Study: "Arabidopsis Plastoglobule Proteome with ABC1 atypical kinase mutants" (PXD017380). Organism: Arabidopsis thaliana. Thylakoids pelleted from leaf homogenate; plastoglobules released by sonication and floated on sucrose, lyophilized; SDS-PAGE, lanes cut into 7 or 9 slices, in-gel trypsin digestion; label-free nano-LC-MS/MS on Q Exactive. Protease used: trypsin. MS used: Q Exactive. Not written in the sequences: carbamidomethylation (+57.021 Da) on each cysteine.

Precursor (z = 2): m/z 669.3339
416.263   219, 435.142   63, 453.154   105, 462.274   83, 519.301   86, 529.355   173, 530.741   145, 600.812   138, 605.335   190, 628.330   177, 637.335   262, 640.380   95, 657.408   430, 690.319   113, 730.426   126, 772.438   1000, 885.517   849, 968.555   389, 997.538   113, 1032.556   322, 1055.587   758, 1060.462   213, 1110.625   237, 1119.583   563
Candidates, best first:
* M[Oxidation]ASM[Oxidation]IDQLQLR (0.99)
PTMs: oxidation on M1 and oxidation on M4; Chemical formula: C54H96N16O19S2; Precursor mass error: +4.0 ppm; Cleavages seen: 7 of 10; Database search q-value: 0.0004; Species: Arabidopsis thaliana
Marked peaks: 416.263 y3, 435.142 b4-H2O, 453.154 b4, 529.355 y4, 637.335 precursor-CH4SO(2+), 640.380 y5-NH3, 657.408 y5, 772.438 y6, 885.517 y7, 968.555 y8-CH4SO, 1032.556 y8, 1055.587 y9-CH4SO, 1119.583 y9